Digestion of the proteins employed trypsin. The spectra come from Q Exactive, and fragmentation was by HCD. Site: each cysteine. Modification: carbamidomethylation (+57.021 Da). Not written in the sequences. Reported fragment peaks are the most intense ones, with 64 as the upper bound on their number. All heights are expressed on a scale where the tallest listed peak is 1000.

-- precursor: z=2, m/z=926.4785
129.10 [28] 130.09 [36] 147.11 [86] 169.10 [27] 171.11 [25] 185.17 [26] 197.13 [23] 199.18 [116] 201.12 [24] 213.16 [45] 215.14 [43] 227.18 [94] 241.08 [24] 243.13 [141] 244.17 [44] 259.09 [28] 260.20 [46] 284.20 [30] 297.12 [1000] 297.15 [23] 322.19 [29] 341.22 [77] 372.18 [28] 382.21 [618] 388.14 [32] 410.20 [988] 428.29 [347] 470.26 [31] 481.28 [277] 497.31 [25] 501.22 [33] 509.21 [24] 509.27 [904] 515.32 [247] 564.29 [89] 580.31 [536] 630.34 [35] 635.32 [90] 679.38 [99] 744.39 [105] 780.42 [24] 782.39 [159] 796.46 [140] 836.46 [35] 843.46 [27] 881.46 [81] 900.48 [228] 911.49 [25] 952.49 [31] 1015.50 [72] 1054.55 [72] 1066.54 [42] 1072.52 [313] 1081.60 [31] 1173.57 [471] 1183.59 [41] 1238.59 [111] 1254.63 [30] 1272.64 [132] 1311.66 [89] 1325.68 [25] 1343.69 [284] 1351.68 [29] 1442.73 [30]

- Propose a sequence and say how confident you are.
  (pyro)-QGQIVAVTGDGVNDSPALK
Estimated probability: 0.99

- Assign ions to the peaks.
  b3 297.12; b4 410.20; b5 509.27; a4 382.21; b6 580.31; y12 1173.57; y4 428.29; y11 1072.52; y14 1343.69; a5 481.28; y5 515.32; y9 900.48; y13 1272.64; y7 744.39; b7 679.38; y1 147.11; int(QIV) 341.22; y10 1015.50; y2 260.20; int(IV) 213.16; y1-NH3 130.09; y6 630.34; y13-H2O 1254.63; int(IVA) 284.20; y1-H2O 129.10; y8 843.46; int(PA) 169.10; int(IV-CO) 185.17; y5-H2O 497.31; int(VA) 171.11; int(VT) 201.12; b8 780.42

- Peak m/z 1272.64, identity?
  The ion observed at m/z 1272.64 is y13. It represents the last 13 residues (VTGDGVNDSPALK), charge 1+.

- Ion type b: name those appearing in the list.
  b3, b4, b5, b6, b7 and b8.

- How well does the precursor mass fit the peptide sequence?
  The calculated m/z is 926.4760, so the error is +2.7 ppm.

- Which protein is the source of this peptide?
  Sodium/potassium-transporting ATPase subunit alpha (TRIADDRAFT_63163, B3RIH3, Trichoplax adhaerens), residues 675 to 693.